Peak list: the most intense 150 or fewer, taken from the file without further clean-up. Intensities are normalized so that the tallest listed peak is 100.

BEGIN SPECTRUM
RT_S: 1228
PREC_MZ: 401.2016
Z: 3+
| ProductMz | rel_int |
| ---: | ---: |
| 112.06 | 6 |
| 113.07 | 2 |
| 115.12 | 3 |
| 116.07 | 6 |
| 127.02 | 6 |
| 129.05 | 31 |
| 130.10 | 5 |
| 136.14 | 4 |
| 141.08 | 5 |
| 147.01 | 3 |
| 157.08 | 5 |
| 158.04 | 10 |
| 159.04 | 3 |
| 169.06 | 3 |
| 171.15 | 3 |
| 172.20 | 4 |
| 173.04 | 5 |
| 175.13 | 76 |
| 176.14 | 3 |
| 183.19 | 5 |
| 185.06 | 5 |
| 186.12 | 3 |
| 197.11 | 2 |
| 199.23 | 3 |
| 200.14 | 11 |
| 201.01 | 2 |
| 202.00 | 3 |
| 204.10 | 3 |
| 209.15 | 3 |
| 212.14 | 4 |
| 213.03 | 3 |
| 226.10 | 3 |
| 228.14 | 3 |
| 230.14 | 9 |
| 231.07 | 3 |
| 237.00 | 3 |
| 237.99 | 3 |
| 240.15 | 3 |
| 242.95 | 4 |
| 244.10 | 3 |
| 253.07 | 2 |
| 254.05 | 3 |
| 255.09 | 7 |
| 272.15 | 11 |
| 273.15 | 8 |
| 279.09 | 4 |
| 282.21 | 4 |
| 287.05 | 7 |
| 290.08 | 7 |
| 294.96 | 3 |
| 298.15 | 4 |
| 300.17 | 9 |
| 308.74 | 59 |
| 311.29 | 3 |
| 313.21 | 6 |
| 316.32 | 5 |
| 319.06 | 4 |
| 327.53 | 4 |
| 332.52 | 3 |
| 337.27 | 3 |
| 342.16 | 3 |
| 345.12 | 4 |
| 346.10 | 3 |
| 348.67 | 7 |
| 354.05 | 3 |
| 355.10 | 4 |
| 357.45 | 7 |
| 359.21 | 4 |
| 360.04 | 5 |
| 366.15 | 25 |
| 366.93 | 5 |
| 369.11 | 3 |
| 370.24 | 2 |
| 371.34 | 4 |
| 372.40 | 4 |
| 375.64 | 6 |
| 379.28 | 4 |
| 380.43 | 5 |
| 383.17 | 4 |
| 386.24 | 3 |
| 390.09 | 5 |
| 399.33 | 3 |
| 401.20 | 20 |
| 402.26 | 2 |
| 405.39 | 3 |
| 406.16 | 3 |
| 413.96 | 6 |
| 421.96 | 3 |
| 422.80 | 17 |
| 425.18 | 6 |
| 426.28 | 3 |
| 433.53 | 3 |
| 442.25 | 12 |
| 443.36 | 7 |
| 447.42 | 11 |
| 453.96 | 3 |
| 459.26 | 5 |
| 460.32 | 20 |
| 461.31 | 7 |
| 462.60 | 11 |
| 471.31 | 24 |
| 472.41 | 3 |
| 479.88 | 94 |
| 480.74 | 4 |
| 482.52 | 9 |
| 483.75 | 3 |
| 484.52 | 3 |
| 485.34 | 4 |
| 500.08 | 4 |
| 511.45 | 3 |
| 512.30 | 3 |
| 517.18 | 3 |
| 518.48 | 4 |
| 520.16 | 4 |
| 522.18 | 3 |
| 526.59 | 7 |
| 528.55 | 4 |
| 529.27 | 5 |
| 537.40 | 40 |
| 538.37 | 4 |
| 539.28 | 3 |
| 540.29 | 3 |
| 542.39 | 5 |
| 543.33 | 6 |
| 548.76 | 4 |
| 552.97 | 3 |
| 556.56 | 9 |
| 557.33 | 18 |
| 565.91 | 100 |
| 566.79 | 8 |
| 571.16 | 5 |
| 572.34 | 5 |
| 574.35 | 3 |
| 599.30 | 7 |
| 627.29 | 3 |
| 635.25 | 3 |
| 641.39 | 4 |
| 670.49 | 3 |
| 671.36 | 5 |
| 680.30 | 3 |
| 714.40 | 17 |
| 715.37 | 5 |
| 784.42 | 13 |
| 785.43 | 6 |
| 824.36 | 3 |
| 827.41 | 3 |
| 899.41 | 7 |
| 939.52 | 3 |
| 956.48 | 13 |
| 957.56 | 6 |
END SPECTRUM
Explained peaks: 175.13 y1, 460.32 y4, 308.74 y5²⁺, 366.15 y6²⁺, 422.80 y7²⁺, 479.88 y8²⁺, 537.40 y9²⁺, 565.91 y10²⁺, 129.05 b2, 471.31 b5, 158.04 y1-NH3, 272.15 y2-H2O, 442.25 y4-H2O, 300.17 y5-NH3²⁺ or y5-H2O²⁺, 714.40 y6-NH3 or a7, 461.31 y4 isotope, 472.41 b5 isotope
ID: AGDNIDRGLDR
Est. probability: 99%
Also possible: none in contention
Elemental formula: C47H80N18O19; Precursor mass error: -1.4 ppm; Intensity explained: 47%; Cleavages seen: 8 of 10; Measured neutral mass: 1200.583 Da

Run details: Species listed for the study: Rhizobium sp. Leaf68 and Sphingomonas sp. Leaf257. Digestion: trypsin. Data were collected with HCD fragmentation on Orbitrap Fusion. The fragment scans are low resolution (about ±0.5 m/z).